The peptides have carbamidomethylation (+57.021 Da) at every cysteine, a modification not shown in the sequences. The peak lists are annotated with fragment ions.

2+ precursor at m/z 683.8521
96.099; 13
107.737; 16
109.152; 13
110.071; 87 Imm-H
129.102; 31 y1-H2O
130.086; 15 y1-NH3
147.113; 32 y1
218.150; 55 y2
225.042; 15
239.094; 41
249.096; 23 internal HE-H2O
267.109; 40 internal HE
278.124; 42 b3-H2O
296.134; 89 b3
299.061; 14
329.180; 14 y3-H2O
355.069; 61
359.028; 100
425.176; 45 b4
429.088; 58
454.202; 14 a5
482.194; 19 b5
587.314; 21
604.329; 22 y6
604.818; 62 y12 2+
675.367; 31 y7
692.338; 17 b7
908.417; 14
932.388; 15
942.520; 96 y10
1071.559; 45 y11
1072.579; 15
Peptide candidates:
#1 SAHEGPIAGSLEAK: 0.99
Share of listed intensity explained: 66% | Cleavages seen: 8 of 13 | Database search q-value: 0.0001 | Protein match: Mitochondrial outer membrane protein porin (ASPBRDRAFT_31085, A0A1L9UIC0) | Observed mass: 1365.690 Da

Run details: Sample: Aspergillus brasiliensis CBS 101740. Conditions of this sample: strain: CBS 101740; material: conidia; treatment: pulsed light; dose: 1.24 J/cm2. The protein sample was treated with trypsin for digestion. Instrument = Q Exactive HF.